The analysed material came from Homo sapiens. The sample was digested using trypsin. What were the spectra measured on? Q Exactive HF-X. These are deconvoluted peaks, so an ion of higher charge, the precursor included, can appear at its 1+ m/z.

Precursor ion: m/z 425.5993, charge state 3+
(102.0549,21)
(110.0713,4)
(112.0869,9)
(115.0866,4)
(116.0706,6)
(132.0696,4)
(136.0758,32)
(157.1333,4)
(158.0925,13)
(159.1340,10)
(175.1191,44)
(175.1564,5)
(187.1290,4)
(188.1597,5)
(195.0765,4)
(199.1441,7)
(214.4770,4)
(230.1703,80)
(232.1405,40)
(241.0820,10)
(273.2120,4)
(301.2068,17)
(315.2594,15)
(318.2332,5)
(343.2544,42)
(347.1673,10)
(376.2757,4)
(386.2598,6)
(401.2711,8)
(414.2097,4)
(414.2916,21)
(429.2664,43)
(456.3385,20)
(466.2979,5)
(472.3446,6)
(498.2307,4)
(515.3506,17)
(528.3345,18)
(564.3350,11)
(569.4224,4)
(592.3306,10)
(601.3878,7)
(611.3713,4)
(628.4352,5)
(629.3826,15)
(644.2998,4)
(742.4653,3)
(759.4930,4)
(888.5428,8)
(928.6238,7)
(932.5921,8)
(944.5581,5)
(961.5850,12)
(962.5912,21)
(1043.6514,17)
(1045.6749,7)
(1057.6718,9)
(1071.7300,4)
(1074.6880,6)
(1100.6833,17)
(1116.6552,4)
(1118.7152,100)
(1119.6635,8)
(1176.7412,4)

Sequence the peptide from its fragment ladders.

The neutral mass of the precursor (m/z 425.5993, 3+) is 1273.776 Da.

y series, C-terminal residue first, counted from water plus a proton (19.018):
y1 175.1191: +156.1013 = R
y2 232.1405: +57.0214 = G
y3 347.1673: +115.0268 = D
Spacing between the final y ion and MH+: 927.62 = a gap that this step does not resolve

The b-ion series, read from the N-terminus, with a start of 1.007 (one proton):
b1 343.2544: +342.2471 = L/I with the terminal +229.16
b2 456.3385: +113.0841 = L/I
b4 928.6238: +472.2853 = possibly D + K(+229.16) (order not shown)
b5 1043.6514: +115.0276 = D
How far from the last b ion to MH+ minus water? 213.12 = possibly G + R, or N + V (order not shown)

Together the steps give [TMT6plex]-LL[472.2853 Da]DGR, with each open stretch written as its mass. Read L as L or I.

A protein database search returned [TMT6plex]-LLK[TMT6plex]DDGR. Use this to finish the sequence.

472.2853 = K[TMT6plex]D (calculated 472.285)
Calculated mass 1273.776 Da; observed 1273.776 Da.

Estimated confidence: fairly confident
What each peak is:
m/z 230.17: whole tag
m/z 175.12: y1
m/z 343.25: b1
m/z 232.14: y2
m/z 456.34: b2
m/z 1043.65: b5
m/z 315.26: a1
m/z 158.09: y1-NH3
m/z 347.17: y3
m/z 112.09: R-NH3 immonium
m/z 928.62: b4